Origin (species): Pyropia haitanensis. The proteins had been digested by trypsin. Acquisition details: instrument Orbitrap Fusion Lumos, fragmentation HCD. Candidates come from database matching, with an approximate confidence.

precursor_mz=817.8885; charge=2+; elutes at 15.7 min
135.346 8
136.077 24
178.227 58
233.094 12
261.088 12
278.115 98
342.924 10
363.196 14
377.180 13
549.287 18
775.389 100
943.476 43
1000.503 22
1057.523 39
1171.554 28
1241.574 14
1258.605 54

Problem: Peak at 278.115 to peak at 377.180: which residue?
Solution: For a gap of 99.065, the match is valine (V), with residue mass 99.068.

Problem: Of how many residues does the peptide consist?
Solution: Length: 16 residues.

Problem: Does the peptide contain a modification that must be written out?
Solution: None.

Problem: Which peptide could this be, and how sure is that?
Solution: {"YNVSNGGPAPESVTDK": "almost certain"}

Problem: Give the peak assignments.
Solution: 136.077 = imm Y, 261.088 = b2-17, 278.115 = b2, 377.180 = b3, 549.287 = y5, 775.389 = y7, 943.476 = y9, 1000.503 = y10, 1057.523 = y11, 1171.554 = y12, 1241.574 = y13-17, 1258.605 = y13

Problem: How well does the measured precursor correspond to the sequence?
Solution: The calculated m/z is 817.8865, so the error is +2.5 ppm.

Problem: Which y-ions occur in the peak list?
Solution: y5, y7, y9, y10, y11, y12 and y13.